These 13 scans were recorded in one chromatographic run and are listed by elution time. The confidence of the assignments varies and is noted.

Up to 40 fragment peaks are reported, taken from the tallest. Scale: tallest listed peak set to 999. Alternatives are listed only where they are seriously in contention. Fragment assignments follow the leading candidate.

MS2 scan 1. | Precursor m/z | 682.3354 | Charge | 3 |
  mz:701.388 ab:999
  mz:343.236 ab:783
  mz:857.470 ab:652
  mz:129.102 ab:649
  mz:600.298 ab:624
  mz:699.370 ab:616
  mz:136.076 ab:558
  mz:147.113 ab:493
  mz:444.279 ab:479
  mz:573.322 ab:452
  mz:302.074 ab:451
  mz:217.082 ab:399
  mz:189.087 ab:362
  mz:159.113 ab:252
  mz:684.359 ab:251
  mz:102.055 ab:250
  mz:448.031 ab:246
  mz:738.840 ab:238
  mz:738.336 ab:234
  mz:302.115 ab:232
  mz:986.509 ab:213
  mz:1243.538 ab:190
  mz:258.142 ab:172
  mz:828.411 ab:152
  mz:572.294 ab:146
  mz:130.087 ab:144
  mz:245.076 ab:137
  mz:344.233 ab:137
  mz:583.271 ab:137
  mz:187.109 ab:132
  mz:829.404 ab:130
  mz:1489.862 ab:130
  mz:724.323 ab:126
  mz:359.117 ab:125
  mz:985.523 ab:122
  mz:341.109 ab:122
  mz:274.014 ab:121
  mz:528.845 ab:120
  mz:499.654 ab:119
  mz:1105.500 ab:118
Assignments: 701.388 is y6, 343.236 is y3, 857.470 is y8, 129.102 is y1-H2O, 600.298 is b5, 699.370 is b6, 147.113 is y1, 444.279 is y4, 573.322 is y5, 217.082 is int(DE-CO), 684.359 is y6-NH3, 102.055 is Imm-E, 986.509 is y9, 1243.538 is b11, 258.142 is b2, 828.411 is b7, 130.087 is y1-NH3, 245.076 is int(DE), 583.271 is b5-NH3, 359.117 is int(END), 341.109 is int(END-H2O)
Possible peptides:
#1 KEENVVENDEGVQETPVK picked at isotope +2 - 0.99
Bond coverage: 12 of 17
Order taken from the database: K1-E2, E3-V5, N8-D9, P16-V17

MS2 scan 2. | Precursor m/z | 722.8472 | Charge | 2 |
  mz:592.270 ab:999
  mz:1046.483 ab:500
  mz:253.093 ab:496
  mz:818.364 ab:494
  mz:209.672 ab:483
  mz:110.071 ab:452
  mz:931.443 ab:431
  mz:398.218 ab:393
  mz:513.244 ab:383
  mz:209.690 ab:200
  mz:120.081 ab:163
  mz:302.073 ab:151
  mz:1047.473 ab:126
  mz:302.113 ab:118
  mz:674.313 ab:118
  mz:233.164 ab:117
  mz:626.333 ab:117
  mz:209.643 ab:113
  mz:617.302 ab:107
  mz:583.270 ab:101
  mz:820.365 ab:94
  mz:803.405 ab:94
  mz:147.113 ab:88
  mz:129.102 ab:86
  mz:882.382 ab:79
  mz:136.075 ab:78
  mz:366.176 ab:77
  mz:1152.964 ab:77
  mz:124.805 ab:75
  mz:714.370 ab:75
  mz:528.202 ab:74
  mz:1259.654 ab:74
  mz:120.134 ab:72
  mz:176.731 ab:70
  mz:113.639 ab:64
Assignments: 592.270 is y11(2+), 1046.483 is y10, 253.093 is int(HD), 818.364 is y8, 110.071 is Imm-H, 931.443 is y9, 398.218 is b3, 513.244 is b4, 120.081 is Imm-F, 674.313 is y6, 233.164 is a2, 626.333 is b5, 583.270 is y11-H2O(2+), 366.176 is int(LHD)
Possible peptides:
#1 FLHDLGSGPSEER picked at isotope +1 - 0.90
Bond coverage: 5 of 12
Order taken from the database: F1-L2, G6-S7, G8-R13

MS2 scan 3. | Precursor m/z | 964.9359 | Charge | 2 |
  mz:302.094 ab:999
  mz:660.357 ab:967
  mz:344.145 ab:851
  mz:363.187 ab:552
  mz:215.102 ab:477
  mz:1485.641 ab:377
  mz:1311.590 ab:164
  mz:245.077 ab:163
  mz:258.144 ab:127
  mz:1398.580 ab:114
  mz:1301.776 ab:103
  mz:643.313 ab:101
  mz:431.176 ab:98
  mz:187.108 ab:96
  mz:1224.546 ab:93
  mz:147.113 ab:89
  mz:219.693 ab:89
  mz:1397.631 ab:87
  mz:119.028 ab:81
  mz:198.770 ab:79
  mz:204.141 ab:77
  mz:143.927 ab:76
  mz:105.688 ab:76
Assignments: 660.357 is y6, 344.145 is b3, 363.187 is y3, 215.102 is b2, 245.077 is int(DE), 258.144 is y2-H2O, 431.176 is int(DEVS), 187.108 is a2, 147.113 is y1, 1397.631 is y14
Possible peptides:
#1 VDEVSSSN[+0.9840]GGNGYPSISEK picked at isotope +2 - 0.45
#2 VDEVSSSNGGN[+0.9840]GYPSISEK picked at isotope +2 - 0.40
#3 anything else - 0.15

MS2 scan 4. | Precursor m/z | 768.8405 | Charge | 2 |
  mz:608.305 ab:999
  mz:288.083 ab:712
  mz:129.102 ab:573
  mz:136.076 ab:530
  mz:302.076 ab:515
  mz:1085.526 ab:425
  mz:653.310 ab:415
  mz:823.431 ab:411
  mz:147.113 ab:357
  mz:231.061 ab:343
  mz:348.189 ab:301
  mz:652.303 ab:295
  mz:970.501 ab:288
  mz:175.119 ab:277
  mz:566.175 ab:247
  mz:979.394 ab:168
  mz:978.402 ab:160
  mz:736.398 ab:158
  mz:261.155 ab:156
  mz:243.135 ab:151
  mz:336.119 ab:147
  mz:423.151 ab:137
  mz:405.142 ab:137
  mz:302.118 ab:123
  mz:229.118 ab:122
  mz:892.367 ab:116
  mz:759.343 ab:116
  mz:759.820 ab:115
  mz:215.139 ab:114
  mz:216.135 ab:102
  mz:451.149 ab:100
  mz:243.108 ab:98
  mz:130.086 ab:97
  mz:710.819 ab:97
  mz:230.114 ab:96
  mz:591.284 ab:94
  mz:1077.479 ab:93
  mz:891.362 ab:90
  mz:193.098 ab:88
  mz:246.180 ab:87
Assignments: 608.305 is y5, 288.083 is b3, 129.102 is y1-H2O, 136.076 is Imm-Y, 1085.526 is y9, 653.310 is y11(2+), 823.431 is y7, 147.113 is y1, 231.061 is b2, 348.189 is y3, 970.501 is y8, 566.175 is b5, 736.398 is y6, 261.155 is y2, 336.119 is int(DGY), 423.151 is a4, 759.820 is p-NH3(2+), 216.135 is int(SK), 451.149 is b4, 130.086 is y1-NH3, 710.819 is y12(2+), 591.284 is y5-NH3
Possible peptides:
#1 DDGYDFSKPYSNK picked at isotope +1 - 0.99
Bond coverage: 11 of 12
Order taken from the database: P9-Y10

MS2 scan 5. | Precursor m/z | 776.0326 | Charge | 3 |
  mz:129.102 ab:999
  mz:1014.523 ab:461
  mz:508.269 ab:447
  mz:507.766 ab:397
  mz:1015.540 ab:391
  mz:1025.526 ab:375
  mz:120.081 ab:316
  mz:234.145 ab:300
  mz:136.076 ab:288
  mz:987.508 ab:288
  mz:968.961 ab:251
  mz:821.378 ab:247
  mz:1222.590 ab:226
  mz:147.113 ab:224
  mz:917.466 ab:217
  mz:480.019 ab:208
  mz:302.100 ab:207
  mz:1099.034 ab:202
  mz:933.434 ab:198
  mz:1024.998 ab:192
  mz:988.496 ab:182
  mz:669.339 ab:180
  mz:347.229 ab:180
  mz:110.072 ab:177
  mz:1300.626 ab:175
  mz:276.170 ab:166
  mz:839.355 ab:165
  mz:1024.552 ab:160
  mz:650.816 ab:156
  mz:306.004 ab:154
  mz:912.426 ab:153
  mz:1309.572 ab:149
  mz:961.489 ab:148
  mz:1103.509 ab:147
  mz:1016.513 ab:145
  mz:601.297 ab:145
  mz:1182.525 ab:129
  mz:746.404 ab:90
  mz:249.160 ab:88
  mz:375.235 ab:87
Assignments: 120.081 is Imm-F, 1222.590 is y11, 110.072 is Imm-H, 839.355 is b8-H2O, 961.489 is y8, 1103.509 is b10, 746.404 is y6, 375.235 is y3
Possible peptides:
#1 ELHDSSTSFVSSSSQEELSLR picked at isotope +1 - 0.60
#2 anything else - 0.40

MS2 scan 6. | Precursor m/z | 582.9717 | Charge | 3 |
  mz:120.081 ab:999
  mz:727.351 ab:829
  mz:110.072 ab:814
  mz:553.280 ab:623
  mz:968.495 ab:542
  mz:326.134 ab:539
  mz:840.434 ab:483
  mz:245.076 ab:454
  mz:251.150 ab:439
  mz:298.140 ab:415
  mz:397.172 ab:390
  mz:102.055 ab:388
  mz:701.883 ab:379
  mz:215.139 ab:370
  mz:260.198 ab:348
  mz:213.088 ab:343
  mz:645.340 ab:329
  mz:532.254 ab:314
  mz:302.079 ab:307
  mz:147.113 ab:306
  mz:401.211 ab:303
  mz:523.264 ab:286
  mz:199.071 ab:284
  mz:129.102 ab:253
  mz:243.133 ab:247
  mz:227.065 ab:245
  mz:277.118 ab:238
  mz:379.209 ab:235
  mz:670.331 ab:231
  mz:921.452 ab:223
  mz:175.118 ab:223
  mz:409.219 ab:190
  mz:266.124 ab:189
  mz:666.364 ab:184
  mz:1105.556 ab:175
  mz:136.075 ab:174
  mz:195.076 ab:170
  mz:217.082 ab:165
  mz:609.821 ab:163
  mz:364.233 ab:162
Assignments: 120.081 is Imm-F, 727.351 is y6, 110.072 is Imm-H, 553.280 is y9(2+), 968.495 is y8, 326.134 is b3-H2O, 840.434 is y7, 245.076 is b2, 251.150 is int(LH), 397.172 is b4-H2O, 102.055 is a1, 701.883 is y12(2+), 523.264 is y4, 227.065 is b2-H2O, 379.209 is int(LHQ), 670.331 is y5, 175.118 is y1, 409.219 is y3, 266.124 is int(HQ), 666.364 is y11(2+), 1105.556 is y9, 136.075 is Imm-Y, 217.082 is a2, 609.821 is y10(2+), 364.233 is int(LLH)
Possible peptides:
#1 EDVALLHQIGFNAYR picked at isotope +1 - 0.99
Bond coverage: 12 of 14
Order taken from the database: E1-D2, A13-Y14

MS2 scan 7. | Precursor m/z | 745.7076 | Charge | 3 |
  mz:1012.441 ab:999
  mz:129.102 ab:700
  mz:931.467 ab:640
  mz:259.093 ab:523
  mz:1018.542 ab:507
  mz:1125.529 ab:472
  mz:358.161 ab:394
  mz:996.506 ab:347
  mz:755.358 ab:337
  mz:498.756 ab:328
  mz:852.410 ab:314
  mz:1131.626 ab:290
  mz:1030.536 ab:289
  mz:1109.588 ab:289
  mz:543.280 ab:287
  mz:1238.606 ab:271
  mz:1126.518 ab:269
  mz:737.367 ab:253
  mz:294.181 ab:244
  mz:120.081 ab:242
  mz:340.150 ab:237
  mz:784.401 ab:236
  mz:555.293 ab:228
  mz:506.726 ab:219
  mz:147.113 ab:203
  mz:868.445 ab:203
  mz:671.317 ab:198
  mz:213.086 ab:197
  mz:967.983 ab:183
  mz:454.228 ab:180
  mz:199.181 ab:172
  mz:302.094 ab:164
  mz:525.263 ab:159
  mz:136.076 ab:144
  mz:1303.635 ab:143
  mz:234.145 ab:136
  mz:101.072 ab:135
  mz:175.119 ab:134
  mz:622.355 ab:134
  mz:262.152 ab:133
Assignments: 1012.441 is y8, 129.102 is y1-H2O, 1125.529 is y9, 996.506 is b9, 755.358 is b7, 498.756 is b9(2+), 852.410 is y7, 1109.588 is b10, 543.280 is b5, 1238.606 is y10, 294.181 is y2, 120.081 is Imm-F, 555.293 is b10(2+), 506.726 is y8(2+), 147.113 is y1, 868.445 is b8, 213.086 is int(DP), 454.228 is int(PDIQ), 525.263 is b5-H2O, 101.072 is Imm-Q, 622.355 is y5
Possible peptides:
#1 EKVADPDIQLIC[+57.0215]DDTNIFK picked at isotope +1 - 0.99
Bond coverage: 10 of 18
Order taken from the database: E1-D5, P6-D7, T15-I17

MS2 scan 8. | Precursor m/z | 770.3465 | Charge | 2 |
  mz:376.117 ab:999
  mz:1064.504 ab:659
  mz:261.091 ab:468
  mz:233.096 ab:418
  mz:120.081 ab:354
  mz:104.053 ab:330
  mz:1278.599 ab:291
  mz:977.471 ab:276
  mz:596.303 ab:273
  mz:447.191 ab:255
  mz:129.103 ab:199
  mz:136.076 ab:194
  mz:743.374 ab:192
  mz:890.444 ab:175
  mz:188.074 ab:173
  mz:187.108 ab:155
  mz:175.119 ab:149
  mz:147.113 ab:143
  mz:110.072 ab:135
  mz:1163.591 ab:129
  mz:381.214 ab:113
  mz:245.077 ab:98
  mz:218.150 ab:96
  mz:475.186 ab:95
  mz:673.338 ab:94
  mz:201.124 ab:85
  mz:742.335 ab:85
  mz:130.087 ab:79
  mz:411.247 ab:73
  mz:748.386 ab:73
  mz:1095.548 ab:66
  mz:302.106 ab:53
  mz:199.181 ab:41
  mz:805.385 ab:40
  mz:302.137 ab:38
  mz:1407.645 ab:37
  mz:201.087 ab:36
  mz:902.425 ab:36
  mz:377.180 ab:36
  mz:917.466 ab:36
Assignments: 376.117 is b3, 1064.504 is y9, 261.091 is b2, 233.096 is a2, 120.081 is Imm-F, 104.053 is Imm-M, 1278.599 is y11, 977.471 is y8, 596.303 is y5, 447.191 is a4, 129.103 is y1-H2O, 136.076 is Imm-Y, 743.374 is y6, 890.444 is y7, 187.108 is int(VS), 147.113 is y1, 381.214 is y3, 245.077 is int(ED), 218.150 is y2, 475.186 is b4, 201.124 is y2-NH3, 130.087 is y1-NH3, 302.137 is int(DVS), 1407.645 is y12
Possible peptides:
#1 MEDVSSFFSQYAK picked at isotope +1 - 0.99
Bond coverage: 11 of 12
Order taken from the database: S9-Q10

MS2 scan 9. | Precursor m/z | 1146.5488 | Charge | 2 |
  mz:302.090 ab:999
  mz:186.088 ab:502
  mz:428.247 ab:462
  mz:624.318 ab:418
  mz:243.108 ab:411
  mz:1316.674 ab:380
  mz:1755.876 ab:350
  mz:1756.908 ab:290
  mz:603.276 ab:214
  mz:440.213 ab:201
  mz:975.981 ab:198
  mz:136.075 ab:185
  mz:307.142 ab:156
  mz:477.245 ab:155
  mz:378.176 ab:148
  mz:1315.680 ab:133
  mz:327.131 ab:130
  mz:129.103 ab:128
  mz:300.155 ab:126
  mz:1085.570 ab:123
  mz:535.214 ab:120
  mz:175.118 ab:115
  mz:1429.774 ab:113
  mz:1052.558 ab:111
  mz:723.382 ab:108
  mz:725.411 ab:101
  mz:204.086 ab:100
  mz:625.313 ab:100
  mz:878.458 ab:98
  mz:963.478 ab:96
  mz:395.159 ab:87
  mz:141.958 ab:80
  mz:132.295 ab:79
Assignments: 186.088 is b2, 624.318 is y5, 243.108 is b3, 1316.674 is y11, 1755.876 is y15, 440.213 is int(PDNI), 136.075 is Imm-Y, 307.142 is y2, 477.245 is y4, 327.131 is int(PDN), 129.103 is y1-H2O, 535.214 is b5, 1052.558 is y9, 723.382 is y6
Possible peptides:
#1 NAGYEPDNITYSQ[+0.9840]LVFGLC[+57.0215]K picked at isotope +2 - 0.45
#2 NAGYEPDN[+0.9840]ITYSQLVFGLC[+57.0215]K picked at isotope +2 - 0.35
#3 NAGYEPDNITYSQLVFGLC[+57.0215]K picked at isotope +3 - 0.05
A deamidated peptide is hard to tell from a heavier isotope of the unmodified one.

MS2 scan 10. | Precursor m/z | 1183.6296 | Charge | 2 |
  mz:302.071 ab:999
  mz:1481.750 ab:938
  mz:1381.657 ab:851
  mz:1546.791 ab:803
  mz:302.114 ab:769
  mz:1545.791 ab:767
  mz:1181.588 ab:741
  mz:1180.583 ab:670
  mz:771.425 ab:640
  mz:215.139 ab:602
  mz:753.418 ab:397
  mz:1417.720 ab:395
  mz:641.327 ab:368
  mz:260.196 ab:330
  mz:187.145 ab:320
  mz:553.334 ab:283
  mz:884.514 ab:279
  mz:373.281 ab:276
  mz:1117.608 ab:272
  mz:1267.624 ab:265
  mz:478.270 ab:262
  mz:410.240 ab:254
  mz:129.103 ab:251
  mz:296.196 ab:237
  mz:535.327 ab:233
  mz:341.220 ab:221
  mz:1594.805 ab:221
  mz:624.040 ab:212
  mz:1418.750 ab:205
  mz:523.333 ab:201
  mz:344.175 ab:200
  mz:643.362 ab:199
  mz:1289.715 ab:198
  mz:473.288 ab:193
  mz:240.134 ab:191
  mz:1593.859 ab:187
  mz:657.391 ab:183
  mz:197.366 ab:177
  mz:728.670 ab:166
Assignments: 1381.657 is y12, 1181.588 is y10+i, 1180.583 is y10, 771.425 is b7, 753.418 is b7-H2O, 641.327 is y5, 260.196 is y2, 884.514 is b8, 1267.624 is y11, 478.270 is y4, 410.240 is b4-H2O, 129.103 is y1-H2O, 341.220 is b3, 523.333 is b5-H2O
Possible peptides:
#1 IVQSLTEIVNSPEAEIYAM[+15.9949]LK picked at isotope +2 - 0.90
Bond coverage: 9 of 20
Order taken from the database: I1-Q3, S4-E7, P12-I16, A18-M19, L20-K21

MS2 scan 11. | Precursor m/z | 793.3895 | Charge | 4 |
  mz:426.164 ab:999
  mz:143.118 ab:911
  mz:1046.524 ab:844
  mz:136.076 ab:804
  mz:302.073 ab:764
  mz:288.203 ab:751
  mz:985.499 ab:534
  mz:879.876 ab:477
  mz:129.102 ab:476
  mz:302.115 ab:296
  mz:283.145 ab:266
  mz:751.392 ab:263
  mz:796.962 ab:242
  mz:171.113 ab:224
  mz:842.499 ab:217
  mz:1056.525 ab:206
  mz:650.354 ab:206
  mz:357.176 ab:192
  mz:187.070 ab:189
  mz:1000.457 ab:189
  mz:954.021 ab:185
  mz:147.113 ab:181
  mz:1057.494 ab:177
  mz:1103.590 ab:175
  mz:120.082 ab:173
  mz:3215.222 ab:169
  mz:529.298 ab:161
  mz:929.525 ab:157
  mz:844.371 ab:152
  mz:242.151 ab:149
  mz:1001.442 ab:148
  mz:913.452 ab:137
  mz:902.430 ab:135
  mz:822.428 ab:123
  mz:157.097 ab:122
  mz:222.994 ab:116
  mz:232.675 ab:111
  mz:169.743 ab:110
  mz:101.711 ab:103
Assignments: 136.076 is Imm-Y, 985.499 is y9, 879.876 is b16(2+), 129.102 is y1-H2O, 751.392 is y7, 1056.525 is y10, 650.354 is y6, 1000.457 is b19(2+), 147.113 is y1, 120.082 is Imm-F, 844.371 is b15(2+), 242.151 is int(AIG), 902.430 is y26(3+), 822.428 is y8
Possible peptides:
#1 VFGC[+57.0215]HSSSVHEEAM[+15.9949]LAIGALAYATGAEFVK picked at isotope +2 - 0.90
Bond coverage: 10 of 29
Order taken from the database: V1-C4, H5-L15, I17-A19, G25-V29

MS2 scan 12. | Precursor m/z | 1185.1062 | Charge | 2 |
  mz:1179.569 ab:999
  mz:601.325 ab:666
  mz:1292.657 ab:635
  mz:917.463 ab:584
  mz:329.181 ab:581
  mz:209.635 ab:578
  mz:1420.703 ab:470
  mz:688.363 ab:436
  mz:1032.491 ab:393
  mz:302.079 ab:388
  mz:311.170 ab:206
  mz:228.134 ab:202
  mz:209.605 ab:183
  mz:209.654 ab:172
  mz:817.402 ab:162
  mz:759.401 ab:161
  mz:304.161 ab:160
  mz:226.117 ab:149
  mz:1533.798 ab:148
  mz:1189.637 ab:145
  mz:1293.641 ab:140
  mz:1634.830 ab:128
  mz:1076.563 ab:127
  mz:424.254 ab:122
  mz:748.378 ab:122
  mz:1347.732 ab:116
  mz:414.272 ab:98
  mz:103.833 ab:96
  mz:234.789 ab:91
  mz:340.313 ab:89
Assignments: 1179.569 is y11, 601.325 is y5, 1292.657 is y12, 917.463 is y9, 329.181 is b3, 1420.703 is y13, 688.363 is y6, 1032.491 is y10, 311.170 is b3-H2O, 228.134 is b2, 817.402 is b7-H2O, 759.401 is y7, 304.161 is y2, 1533.798 is y14, 1189.637 is b10, 1634.830 is y15, 1076.563 is b9, 424.254 is b4-H2O
Possible peptides:
#1 LNTIYETLQLFDGTASPTVER picked at isotope +1 - 0.99
Bond coverage: 13 of 20
Order taken from the database: L1-N2, I4-E6, G13-T14, P17-V19, E20-R21

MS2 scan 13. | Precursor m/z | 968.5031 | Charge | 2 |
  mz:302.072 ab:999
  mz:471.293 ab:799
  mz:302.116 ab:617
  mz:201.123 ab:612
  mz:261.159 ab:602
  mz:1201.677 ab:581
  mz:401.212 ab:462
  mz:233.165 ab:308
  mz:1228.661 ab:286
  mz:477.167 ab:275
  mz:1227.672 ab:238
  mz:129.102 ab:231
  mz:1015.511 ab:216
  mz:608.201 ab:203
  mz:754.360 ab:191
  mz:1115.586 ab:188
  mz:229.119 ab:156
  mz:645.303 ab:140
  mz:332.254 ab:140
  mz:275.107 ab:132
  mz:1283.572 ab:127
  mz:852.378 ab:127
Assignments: 471.293 is y5, 261.159 is b2, 1201.677 is y11, 233.165 is a2, 129.102 is y1-H2O
Possible peptides:
#1 FLEQDTPLMIFEPLGGK picked at isotope +1 - 0.60
#2 anything else - 0.40

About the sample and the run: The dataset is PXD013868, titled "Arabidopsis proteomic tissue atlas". Derived from Arabidopsis thaliana. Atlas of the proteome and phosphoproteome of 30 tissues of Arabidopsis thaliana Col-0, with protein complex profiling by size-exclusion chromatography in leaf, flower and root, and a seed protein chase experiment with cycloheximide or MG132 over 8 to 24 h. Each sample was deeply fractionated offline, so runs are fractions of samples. Conditions of this sample: strain: Columbia-0; genotype: wild type. Protein digestion was performed with trypsin. MS/MS on Q Exactive HF, fragmentation by HCD.